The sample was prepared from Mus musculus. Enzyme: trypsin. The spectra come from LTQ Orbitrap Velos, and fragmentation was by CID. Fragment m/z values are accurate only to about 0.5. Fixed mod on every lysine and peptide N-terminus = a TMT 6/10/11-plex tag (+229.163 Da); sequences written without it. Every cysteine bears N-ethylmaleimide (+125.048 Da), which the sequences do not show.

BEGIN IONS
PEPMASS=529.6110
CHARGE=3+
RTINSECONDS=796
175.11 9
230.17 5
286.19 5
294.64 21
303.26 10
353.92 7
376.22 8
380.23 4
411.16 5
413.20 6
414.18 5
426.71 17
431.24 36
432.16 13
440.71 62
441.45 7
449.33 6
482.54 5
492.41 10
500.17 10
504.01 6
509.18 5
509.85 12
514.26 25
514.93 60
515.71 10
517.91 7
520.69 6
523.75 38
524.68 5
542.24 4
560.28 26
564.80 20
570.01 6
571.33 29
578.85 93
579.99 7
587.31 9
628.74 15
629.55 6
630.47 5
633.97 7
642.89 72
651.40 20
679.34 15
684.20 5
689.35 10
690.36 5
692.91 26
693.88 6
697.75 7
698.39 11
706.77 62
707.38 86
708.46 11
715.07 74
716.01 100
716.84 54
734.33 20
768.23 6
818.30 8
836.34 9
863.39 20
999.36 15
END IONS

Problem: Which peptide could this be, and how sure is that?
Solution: TTRYEFEQQR (0.99)

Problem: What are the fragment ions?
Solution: y1 +R (175.11), y3 +QQ (431.24), y4 +E (560.28), y5 +F (707.38), y6 +E (836.34), y7 +Y (999.36), y7^2 (500.17), y9^2 +TR (628.74), b3^2 +TTR (294.64), b4^2 +Y (376.22), b5^2 +E (440.71), b6^2 +F (514.26), b8^2 +EQ (642.89), b9^2 +Q (706.77), y2-17 (286.19), y3-18 (413.20), y4-18 (542.24), y5-18 (689.35), b3-17 (571.33), b4-17 (734.33), y2 or a1 (303.26), precursor-18^3 (523.75), y3+i (432.16), y5+i (708.46)

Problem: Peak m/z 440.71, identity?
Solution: The peak at m/z 440.71 is b5^2: the first 5 residues (TTRYE), charge 2+.

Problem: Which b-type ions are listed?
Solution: b3, b4, b5, b6, b8 and b9.

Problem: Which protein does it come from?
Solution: NAD kinase 2, mitochondrial (Nadk2, Q8C5H8), residues 65 to 74.